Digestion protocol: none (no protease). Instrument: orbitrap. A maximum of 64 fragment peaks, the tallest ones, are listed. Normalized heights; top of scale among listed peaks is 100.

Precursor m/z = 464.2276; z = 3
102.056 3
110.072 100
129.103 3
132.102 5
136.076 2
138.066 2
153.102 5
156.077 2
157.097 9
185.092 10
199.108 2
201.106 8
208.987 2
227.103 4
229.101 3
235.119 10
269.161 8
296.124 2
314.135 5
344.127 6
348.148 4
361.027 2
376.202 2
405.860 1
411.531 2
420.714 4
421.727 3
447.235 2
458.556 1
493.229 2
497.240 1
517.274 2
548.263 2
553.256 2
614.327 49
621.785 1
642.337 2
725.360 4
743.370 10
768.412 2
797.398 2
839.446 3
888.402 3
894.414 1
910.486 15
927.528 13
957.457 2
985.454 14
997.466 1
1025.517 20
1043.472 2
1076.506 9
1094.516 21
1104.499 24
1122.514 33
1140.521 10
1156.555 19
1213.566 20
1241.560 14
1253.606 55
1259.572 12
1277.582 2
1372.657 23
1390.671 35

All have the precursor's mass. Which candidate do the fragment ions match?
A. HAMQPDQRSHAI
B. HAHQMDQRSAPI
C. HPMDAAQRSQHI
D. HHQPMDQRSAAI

HPMDAAQRSQHI, labeled C. Match counts for b and y ions: 3 for A, 3 for B, 11 for C and 4 for D.

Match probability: 0.99
Fragment ions:
- 110.07: immonium H
- 132.10: y1+
- 201.11: internal-PM-CO
- 229.10: internal-PM
- 235.12: b2+
- 269.16: y2+
- 344.13: internal-PMD
- 348.15: b3-H2O+
- 447.24: y8-NH3++
- 458.56: parent-NH3+++
- 768.41: y6+
- 839.45: y7+
- 910.49: y8+
- 1025.52: y9+
- 1094.52: a10+
- 1104.50: b10-H2O+
- 1122.51: b10+
- 1156.56: y10+
- 1241.56: b11-H2O+
- 1253.61: y11+
- 1259.57: b11+
- 1390.67: parent+